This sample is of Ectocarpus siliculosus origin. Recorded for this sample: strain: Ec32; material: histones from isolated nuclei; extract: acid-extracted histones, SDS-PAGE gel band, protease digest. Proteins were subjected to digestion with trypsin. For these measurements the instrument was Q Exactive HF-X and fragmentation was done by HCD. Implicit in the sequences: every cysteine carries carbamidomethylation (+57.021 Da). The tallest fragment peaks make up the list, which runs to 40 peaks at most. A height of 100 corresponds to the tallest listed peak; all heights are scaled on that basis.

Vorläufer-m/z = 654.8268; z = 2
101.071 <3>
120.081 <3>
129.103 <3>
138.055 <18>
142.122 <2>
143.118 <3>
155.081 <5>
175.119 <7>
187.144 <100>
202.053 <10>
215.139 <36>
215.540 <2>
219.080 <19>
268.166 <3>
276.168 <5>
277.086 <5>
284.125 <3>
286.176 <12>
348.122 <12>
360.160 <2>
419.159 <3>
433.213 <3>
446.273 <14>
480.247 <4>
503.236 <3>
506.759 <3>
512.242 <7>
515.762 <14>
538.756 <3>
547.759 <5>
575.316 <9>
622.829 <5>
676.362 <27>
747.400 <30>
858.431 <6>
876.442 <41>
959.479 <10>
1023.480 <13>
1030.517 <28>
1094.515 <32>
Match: TIAM[Oxidation]EATEGLTR
Assignment confidence: 99%
PTMs: oxidation on M4 | Elemental formula: C53H93N15O21S | Calculated mass: 1307.6391 Da | Mass error: -0.1 ppm | Explained intensity: 89% | Backbone bonds with an ion: 9 of 11 | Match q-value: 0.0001 | From protein: ATP synthase subunit beta (Esi_0327_0021, D7FXG1) | Taxon: Ectocarpus siliculosus | Observed mass: 1307.639 Da | Residues whose order the peaks leave open: T1-I2, G9-L10
Assigned peaks: 175.119 is y1 | 187.144 is a2 | 215.139 is b2 | 219.080 is internal AM[Oxidation] | 268.166 is b3-H2O | 276.168 is y2 | 277.086 is internal M[Oxidation]E | 286.176 is b3 | 348.122 is internal AM[Oxidation]E | 419.159 is internal AM[Oxidation]EA | 433.213 is b4 | 446.273 is y4 | 480.247 is y9-CH4SO²⁺ | 503.236 is y9-H2O²⁺ | 512.242 is y9²⁺ | 515.762 is y10-CH4SO²⁺ | 538.756 is y10-H2O²⁺ | 547.759 is y10²⁺ | 575.316 is y5 | 622.829 is parent-CH4SO²⁺ | 676.362 is y6 | 747.400 is y7 | 858.431 is y8-H2O | 876.442 is y8 | 959.479 is y9-CH4SO | 1023.480 is y9 | 1030.517 is y10-CH4SO | 1094.515 is y10